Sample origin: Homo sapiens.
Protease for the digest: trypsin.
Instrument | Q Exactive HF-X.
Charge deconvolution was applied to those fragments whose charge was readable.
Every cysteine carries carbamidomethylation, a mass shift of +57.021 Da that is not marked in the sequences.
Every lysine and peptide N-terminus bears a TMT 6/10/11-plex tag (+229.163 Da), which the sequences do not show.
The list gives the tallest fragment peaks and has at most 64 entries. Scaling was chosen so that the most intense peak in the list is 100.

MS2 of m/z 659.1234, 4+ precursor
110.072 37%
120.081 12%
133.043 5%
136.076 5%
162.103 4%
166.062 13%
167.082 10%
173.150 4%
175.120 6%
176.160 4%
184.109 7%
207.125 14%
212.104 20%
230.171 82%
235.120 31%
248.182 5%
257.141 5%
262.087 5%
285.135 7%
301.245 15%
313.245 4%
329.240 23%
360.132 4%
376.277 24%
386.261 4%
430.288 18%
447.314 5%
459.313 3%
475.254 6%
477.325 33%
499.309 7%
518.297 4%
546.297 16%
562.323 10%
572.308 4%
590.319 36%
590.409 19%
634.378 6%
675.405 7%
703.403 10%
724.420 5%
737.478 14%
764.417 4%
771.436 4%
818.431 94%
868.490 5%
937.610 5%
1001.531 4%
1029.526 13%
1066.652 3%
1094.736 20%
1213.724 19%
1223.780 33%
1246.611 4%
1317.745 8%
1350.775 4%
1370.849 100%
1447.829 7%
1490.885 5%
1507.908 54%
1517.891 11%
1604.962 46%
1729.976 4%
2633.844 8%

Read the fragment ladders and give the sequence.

Precursor at m/z 659.1234 and 4+, hence neutral mass 2632.464 Da.

y series, read from the C-terminus, beginning at water plus a proton (19.018):
y1 376.277: +357.259 = K(+229.16)
y2 477.325: +101.048 = T
y3 590.409: +113.084 = L/I
y4 737.478: +147.069 = F
y5 1094.736: +357.258 = K(+229.16)
y6 1223.780: +129.044 = E
y7 1370.849: +147.069 = F
y8 1507.908: +137.059 = H
y9 1604.962: +97.054 = P
Interval from the last y ion to the full peptide (MH+): 1028.51 = a stretch of undetermined residues

b-ion ladder, read starting at the N-terminus, from a single proton (1.007):
b1 329.240: +328.233 = V with the terminal +229.16
b2 430.288: +101.048 = T
b3 590.319: +160.031 = C(+57.02)
b4 703.403: +113.084 = L/I
b5 818.431: +115.028 = D
b7 1029.526: +211.095 = a gap that could be N + P

The steps fix VTCLD[211.095]PHFEKFLTK, where a mass stands for residues that they leave open. Each L may be isoleucine.

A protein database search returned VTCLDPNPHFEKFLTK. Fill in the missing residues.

211.095 = PN (calculated 211.096)
The peptide's calculated mass is 2632.466 Da.

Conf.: 99%
Peak assignments: 110.072 = imm(H), 120.081 = imm(F), 133.043 = imm(C(cam)), 184.109 = internal PN-CO, 207.125 = internal PH-CO, 212.104 = internal PN, 230.171 = cleaved tag, 235.120 = internal PH, 257.141 = internal HF-CO, 262.087 = internal TC, 285.135 = internal HF, 301.245 = a1, 329.240 = b1, 376.277 = y1, 430.288 = b2, 459.313 = y2-H2O, 477.325 = y2, 562.323 = a3, 572.308 = b3-H2O, 590.319 = b3, 590.409 = y3, 634.378 = internal FEK, 675.405 = a4, 703.403 = b4, 737.478 = y4, 771.436 = internal HFEK, 818.431 = b5, 868.490 = internal PHFEK, 1001.531 = a7, 1029.526 = b7, 1094.736 = y5, 1223.780 = y6, 1246.611 = b9-NH3, 1370.849 = y7, 1490.885 = y8-NH3, 1507.908 = y8, 1604.962 = y9